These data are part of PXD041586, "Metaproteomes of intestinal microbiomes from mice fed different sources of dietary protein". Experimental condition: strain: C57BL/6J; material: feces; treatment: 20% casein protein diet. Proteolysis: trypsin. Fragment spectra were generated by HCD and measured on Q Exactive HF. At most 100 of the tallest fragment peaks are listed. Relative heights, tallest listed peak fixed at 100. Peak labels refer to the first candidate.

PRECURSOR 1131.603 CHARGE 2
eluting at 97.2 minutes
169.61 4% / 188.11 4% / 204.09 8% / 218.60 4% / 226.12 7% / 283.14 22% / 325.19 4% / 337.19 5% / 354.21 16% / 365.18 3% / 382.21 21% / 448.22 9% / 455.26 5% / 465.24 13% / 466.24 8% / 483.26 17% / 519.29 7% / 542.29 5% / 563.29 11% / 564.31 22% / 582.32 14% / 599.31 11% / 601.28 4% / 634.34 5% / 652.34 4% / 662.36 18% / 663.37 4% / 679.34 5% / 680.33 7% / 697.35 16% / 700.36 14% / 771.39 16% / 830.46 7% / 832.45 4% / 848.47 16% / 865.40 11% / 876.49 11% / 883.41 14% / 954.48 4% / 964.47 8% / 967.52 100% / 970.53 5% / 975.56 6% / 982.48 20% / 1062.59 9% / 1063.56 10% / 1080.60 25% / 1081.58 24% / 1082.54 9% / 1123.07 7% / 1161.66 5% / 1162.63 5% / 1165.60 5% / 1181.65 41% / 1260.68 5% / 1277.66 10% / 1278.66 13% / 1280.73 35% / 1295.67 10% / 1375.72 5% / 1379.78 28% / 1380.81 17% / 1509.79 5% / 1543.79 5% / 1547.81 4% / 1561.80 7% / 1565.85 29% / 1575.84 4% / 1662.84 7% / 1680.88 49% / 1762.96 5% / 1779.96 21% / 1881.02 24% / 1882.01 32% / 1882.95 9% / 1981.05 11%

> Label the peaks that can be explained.
y5 = 542.29, y6 +G = 599.31, y7 +T = 700.36, y8 +A = 771.39, y10 +PV = 967.52, y11 +L = 1080.60, y12 +T = 1181.65, y13 +V = 1280.73, y14 +V = 1379.78, y16 +GE = 1565.85, y17 +D = 1680.88, y18 +V = 1779.96, b3 +GPQ = 283.14, b4 +V = 382.21, b5 +T = 483.26, b6 +V = 582.32, b7 +D = 697.35, b9 +GE = 883.41, b10 +V = 982.48, b13 +VTL = 1295.67, y11-H2O = 1062.59, y17-H2O = 1662.84, b4-NH3 = 365.18, b5-H2O = 465.24, b6-H2O = 564.31, b7-H2O = 679.34, b7-NH3 = 680.33, b9-H2O = 865.40, b10-H2O = 964.47, b13-H2O = 1277.66, b13-NH3 = 1278.66, b14-NH3 = 1375.72, a4 = 354.21, a5 = 455.26, a10 = 954.48, int(PQ) = 226.12, int(PQV) = 325.19, int(PVATGH) = 563.29

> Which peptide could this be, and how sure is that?
GPQVTVDGEVVTLPVATGHVSVT (secure, 99%)

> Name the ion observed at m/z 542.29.
Ion y5 is the peak at m/z 542.29: the last 5 residues (HVSVT), charge 1+.

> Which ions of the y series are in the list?
y5, y6, y7, y8, y10, y11, y12, y13, y14, y16, y17 and y18.

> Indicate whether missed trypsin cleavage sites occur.
No missed sites.